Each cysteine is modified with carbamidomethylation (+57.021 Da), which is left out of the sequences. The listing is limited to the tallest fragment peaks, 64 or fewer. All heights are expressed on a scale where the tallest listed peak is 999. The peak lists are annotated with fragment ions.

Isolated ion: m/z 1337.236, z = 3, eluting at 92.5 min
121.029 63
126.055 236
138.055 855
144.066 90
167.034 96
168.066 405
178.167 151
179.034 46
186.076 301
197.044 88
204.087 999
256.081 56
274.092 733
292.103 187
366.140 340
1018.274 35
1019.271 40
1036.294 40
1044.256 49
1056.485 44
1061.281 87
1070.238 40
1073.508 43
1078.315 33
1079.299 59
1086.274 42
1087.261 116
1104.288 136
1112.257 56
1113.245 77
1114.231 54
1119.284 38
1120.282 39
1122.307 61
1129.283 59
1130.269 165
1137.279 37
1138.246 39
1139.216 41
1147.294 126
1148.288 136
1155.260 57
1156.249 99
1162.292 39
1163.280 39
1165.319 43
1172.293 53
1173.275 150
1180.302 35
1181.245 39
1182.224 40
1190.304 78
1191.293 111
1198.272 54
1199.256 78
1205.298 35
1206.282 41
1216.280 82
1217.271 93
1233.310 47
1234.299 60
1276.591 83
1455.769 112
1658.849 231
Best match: none found

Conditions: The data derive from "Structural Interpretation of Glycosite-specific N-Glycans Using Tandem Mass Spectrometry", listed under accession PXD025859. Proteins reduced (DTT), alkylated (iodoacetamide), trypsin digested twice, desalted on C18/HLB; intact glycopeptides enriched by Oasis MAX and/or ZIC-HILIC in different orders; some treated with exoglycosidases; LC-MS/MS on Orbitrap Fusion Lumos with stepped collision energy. Proteins were digested with trypsin. Instrument and fragmentation method: Orbitrap Fusion Lumos, HCD.